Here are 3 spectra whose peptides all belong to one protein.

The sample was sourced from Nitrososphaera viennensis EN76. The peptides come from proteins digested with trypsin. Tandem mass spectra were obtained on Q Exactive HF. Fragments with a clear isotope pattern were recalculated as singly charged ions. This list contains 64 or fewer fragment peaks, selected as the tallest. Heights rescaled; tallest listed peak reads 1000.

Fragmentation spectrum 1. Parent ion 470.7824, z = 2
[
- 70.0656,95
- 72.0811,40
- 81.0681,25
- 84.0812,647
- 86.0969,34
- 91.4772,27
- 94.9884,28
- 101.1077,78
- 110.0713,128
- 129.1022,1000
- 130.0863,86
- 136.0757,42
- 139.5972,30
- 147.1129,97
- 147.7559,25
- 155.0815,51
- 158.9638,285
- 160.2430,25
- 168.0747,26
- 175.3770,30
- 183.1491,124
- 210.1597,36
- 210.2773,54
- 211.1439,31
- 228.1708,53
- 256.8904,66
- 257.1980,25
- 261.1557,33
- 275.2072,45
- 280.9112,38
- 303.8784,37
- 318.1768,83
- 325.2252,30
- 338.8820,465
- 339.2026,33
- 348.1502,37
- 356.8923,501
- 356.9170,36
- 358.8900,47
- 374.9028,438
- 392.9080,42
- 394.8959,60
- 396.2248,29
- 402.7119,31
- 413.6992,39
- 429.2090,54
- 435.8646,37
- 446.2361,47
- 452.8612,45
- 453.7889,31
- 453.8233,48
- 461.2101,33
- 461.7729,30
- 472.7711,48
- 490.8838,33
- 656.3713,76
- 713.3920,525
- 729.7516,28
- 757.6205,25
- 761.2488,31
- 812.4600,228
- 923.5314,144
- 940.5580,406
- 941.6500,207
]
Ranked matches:
#1 KVGPIQGNK	0.99
Ions assigned: [(70.0656, "Imm-P"), (72.0811, "Imm-V"), (84.0812, "Imm-K-NH3"), (86.0969, "Imm-L/I"), (101.1077, "a1"), (129.1022, "y1-H2O"), (130.0863, "y1-NH3"), (147.1129, "y1"), (210.1597, "b2-H2O"), (211.1439, "b2-NH3"), (228.1708, "b2"), (257.1980, "a3"), (261.1557, "y2"), (318.1768, "y3"), (339.2026, "PIQ internal"), (396.2248, "GPIQ internal"), (429.2090, "y4-NH3"), (446.2361, "y4"), (461.7729, "precursor-H2O++"), (656.3713, "y6"), (713.3920, "y7"), (812.4600, "y8"), (940.5580, "precursor")]

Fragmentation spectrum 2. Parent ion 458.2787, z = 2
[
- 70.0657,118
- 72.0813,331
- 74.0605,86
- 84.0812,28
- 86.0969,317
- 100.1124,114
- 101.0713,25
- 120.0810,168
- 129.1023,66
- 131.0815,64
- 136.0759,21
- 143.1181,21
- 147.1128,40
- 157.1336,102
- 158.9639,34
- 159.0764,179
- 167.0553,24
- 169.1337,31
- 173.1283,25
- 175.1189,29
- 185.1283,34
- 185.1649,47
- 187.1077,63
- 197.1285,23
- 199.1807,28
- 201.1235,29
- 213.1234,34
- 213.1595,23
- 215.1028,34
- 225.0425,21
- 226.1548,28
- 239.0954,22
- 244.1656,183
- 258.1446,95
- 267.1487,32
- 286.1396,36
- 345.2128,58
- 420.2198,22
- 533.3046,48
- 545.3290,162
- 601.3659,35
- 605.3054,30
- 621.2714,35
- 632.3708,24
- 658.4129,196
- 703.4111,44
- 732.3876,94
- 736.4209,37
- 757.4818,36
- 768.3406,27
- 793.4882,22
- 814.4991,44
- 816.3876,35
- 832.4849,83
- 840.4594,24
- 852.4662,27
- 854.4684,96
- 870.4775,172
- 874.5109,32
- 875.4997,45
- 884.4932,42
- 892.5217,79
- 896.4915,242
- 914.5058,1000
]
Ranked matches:
#1 TGVISITPK	0.99
Ions assigned: [(70.0657, "Imm-P"), (72.0813, "Imm-V"), (74.0605, "a1"), (84.0812, "Imm-K-NH3"), (86.0969, "Imm-L/I"), (129.1023, "y1-H2O"), (131.0815, "a2"), (147.1128, "y1"), (159.0764, "b2"), (226.1548, "y2-H2O"), (244.1656, "y2"), (258.1446, "b3"), (345.2128, "y3"), (545.3290, "y5"), (658.4129, "y6"), (757.4818, "y7"), (814.4991, "y8")]

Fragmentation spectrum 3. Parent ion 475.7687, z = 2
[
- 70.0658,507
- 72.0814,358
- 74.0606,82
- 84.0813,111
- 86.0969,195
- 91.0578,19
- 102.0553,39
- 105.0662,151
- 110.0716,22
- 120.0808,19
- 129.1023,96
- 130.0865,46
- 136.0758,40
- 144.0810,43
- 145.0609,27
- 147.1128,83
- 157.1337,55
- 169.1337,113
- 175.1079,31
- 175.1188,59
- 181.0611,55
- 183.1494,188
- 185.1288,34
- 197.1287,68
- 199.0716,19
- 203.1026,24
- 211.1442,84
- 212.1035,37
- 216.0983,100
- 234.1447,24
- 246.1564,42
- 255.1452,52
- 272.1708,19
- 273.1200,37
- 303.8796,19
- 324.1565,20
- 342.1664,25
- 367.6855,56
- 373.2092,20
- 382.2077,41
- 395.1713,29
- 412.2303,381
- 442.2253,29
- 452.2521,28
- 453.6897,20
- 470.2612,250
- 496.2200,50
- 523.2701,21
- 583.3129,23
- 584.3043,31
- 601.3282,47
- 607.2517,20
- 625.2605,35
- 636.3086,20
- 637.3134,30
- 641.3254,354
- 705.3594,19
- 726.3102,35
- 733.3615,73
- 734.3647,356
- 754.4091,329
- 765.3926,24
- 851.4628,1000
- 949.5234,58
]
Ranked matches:
#1 VPLGNPPEK	0.99
Ions assigned: [(70.0658, "Imm-P"), (72.0814, "Imm-V"), (84.0813, "Imm-K-NH3"), (86.0969, "Imm-L/I"), (102.0553, "Imm-E"), (129.1023, "y1-H2O"), (130.0865, "y1-NH3"), (147.1128, "y1"), (169.1337, "a2"), (183.1494, "PL-CO internal"), (197.1287, "b2"), (211.1442, "PL internal"), (212.1035, "NP internal"), (324.1565, "PPE internal"), (373.2092, "y3"), (382.2077, "PLGN internal"), (452.2521, "y4-H2O"), (470.2612, "y4"), (584.3043, "y5"), (641.3254, "y6"), (754.4091, "y7"), (851.4628, "y8")]

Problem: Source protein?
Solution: Uncharacterized protein (NVIE_026590, A0A060HNA2).

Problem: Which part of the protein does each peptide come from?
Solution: KVGPIQGNK (76-84), TGVISITPK (131-139), VPLGNPPEK (287-295).

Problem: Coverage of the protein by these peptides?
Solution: 27 of 783 residues, which is 3%.